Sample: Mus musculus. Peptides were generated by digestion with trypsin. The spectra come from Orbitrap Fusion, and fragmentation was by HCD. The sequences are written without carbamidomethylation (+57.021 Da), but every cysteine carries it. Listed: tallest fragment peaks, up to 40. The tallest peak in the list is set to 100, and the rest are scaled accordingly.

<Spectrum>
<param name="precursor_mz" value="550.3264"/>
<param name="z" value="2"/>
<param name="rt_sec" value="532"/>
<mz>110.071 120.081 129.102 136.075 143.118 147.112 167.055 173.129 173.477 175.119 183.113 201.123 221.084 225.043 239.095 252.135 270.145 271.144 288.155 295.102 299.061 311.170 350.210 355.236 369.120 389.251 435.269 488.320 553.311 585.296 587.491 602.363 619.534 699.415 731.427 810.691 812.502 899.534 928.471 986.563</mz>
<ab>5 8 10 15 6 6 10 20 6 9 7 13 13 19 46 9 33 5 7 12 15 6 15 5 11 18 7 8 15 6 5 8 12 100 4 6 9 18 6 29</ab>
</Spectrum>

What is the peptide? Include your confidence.
ISSLPNVK[+114.0429]K
Probability correct: 99%

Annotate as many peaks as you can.
147.112 [y1 +K] | 389.251 [y2 +K[+114.0429]] | 488.320 [y3 +V] | 602.363 [y4 +N] | 699.415 [y5 +P] | 350.210 [y5²⁺] | 812.502 [y6 +L] | 899.534 [y7 +S] | 986.563 [y8 +S] | 201.123 [b2 +IS] | 288.155 [b3 +S] | 129.102 [y1-H2O] | 183.113 [b2-H2O] | 270.145 [b3-H2O] | 173.129 [a2] | 311.170 [PNV internal] | 553.311 [PNVK[+114.0429] internal]

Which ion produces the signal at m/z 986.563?
The peak at m/z 986.563 is the ion y8, which here means the last 8 residues (SSLPNVKK), charge 1+.

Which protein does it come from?
Glutathione S-transferase A1 (Gsta1, P13745), residues 188 to 196; number of other genes with the same peptide: 3.

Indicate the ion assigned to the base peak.
The peak at m/z 699.415 is assigned to y5, which represents the last 5 residues (PNVKK), charge 1+.

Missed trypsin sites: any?
None were missed.